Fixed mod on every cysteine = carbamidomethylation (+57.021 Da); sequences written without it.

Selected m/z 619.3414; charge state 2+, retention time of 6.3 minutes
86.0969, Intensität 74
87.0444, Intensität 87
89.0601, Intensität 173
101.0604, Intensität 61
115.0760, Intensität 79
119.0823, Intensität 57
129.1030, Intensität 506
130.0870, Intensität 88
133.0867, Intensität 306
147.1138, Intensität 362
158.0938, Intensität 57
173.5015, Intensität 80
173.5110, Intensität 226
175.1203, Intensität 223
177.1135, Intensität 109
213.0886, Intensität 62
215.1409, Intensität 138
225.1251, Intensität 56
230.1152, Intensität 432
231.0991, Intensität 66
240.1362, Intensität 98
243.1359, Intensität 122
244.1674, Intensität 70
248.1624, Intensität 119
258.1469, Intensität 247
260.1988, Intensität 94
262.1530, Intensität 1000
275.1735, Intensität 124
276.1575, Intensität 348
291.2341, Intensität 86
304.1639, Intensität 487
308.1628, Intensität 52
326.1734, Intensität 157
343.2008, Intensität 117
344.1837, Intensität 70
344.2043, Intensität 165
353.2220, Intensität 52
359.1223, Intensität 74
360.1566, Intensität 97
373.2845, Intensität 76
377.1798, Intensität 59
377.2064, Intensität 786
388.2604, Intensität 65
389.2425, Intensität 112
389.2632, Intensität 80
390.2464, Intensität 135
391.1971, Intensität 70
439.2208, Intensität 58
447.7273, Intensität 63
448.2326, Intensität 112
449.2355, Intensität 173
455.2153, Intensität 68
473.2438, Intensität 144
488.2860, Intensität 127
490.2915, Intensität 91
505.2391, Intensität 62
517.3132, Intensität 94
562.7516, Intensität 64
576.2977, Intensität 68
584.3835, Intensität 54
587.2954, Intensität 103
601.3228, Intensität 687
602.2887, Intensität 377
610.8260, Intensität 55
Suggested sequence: KANNPQHSITK, tentative
Observed mass: 1236.668 Da
Assigned peaks: {"86.0969": "imm(L/I)", "129.1030": "y(1)-H2O", "130.0870": "y(1)-NH3", "147.1138": "y(1)", "248.1624": "y(2)", "439.2208": "b(8)(2+)", "610.8260": "precursor-NH3(2+)"}

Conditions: Taxon: Saccharomyces cerevisiae. Sample conditions: method: nano C18 LC, Orbitrap Fusion DDA, label-free. Proteins were cut into peptides with trypsin. The fragments were produced by HCD.